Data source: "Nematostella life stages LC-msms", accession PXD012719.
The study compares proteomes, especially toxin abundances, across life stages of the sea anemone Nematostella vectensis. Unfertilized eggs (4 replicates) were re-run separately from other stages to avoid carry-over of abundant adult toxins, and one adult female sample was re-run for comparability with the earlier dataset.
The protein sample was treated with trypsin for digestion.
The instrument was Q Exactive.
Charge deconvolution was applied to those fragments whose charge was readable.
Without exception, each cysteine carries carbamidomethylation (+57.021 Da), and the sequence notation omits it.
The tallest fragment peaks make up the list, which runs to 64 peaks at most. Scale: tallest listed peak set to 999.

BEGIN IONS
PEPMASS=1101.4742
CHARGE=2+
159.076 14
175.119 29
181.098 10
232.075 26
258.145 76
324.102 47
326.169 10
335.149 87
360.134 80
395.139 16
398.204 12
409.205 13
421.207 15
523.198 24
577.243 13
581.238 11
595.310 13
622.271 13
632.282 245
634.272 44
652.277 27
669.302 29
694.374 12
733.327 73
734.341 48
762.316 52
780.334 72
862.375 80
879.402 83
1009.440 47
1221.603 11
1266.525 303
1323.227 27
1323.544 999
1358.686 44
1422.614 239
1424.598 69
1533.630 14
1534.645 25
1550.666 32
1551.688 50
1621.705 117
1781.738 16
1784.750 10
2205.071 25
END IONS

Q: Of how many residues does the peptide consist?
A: The peptide is 19 residues long.

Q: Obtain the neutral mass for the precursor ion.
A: Take the m/z, subtract 1.00728, multiply what remains by 2, and you get 2200.934 Da.

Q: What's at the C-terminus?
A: R = arginine.

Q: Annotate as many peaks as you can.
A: 159.076 -> b2, 175.119 -> y1, 232.075 -> internal CA, 258.145 -> b3, 324.102 -> internal YC, 335.149 -> y2, 360.134 -> internal CAQ, 395.139 -> internal YCA, 421.207 -> b4, 523.198 -> internal YCAQ, 581.238 -> b5, 632.282 -> y5, 652.277 -> b6, 733.327 -> y6, 762.316 -> b7-18, 780.334 -> b7, 862.375 -> y7, 879.402 -> b8, 1009.440 -> y8, 1266.525 -> y10, 1323.544 -> y11, 1422.614 -> y12, 1550.666 -> y13, 1621.705 -> y14, 1781.738 -> y15

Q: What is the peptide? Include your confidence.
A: TGVYCAQVGPCFETPAECR 99%

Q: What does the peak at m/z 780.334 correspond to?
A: What appears at m/z 780.334 is b7, namely the first 7 residues (TGVYCAQ), charge 1+.

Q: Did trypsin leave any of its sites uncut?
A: It has none.